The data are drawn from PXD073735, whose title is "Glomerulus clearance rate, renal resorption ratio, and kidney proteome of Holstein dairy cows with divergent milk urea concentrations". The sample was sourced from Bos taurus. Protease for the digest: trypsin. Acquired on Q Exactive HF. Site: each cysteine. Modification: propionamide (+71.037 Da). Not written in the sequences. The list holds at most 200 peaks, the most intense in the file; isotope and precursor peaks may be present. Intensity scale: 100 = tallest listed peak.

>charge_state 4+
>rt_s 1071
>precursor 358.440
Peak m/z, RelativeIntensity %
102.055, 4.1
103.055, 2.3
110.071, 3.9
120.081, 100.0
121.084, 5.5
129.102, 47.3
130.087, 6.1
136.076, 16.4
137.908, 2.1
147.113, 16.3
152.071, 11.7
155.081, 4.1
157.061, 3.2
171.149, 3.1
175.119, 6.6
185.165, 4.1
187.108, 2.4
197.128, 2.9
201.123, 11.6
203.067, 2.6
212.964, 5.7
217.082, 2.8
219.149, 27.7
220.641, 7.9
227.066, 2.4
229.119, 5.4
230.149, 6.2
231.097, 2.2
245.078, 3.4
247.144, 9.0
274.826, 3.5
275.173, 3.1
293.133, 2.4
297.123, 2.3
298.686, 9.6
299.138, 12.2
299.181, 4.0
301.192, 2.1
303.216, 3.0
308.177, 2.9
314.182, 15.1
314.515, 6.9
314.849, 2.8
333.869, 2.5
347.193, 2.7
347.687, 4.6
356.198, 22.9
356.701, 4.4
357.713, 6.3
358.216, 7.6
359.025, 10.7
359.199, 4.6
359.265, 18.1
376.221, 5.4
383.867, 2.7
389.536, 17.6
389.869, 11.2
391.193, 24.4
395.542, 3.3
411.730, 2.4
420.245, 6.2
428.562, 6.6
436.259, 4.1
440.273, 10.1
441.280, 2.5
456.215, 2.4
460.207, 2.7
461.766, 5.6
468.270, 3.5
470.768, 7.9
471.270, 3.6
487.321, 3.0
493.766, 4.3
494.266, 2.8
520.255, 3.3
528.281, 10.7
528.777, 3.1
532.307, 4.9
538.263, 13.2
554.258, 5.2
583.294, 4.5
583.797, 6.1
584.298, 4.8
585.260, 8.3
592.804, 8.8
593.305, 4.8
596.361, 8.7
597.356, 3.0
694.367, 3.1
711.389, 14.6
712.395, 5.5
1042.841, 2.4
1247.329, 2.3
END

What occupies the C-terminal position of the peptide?
K = lysine.

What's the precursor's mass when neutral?
Mass (neutral) 1429.731 Da, computed as (m/z − 1.00728) × 4.

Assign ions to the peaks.
y1 +K 147.113 | y2 +R 303.216 | y3 +H 440.273 | y3^2 220.641 | y5 +GV 596.361 | y5^2 298.686 | y6 +N(deam) 711.389 | y6^2 356.198 | y7^2 +K 420.245 | y8^2 +T 470.768 | y8^3 314.182 | y9^2 +D 528.281 | y10^2 +E 592.804 | y10^3 395.542 | y11^3 +V 428.562 | b2 +FV 247.144 | y1-H2O 129.102 | y1-NH3 130.087 | y6-NH3 694.367 | y6-NH3^2 347.687 | y7-NH3^2 411.730 | y8-H2O^2 461.766 | y10-H2O^2 583.797 | a2 219.149 | int(VE-CO) 201.123 | int(DT) 217.082 | int(ED-H2O) 227.066 | int(VE) 229.119 | int(TK) 230.149 | int(ED) 245.078 | int(DTKN(deam)) 460.207 | imm. E 102.055 | imm. H 110.071 | imm. F 120.081 | imm. F+i 121.084 | y8^3+i 314.515 | y8^3+2i 314.849 | y6^2+i 356.701 | y3+i 441.280 | y8^2+i 471.270 | y10-H2O^2+i 584.298 | y10^2+i 593.305 | y6+i 712.395

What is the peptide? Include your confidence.
FVEDTKN(deam)GVHRK (99%)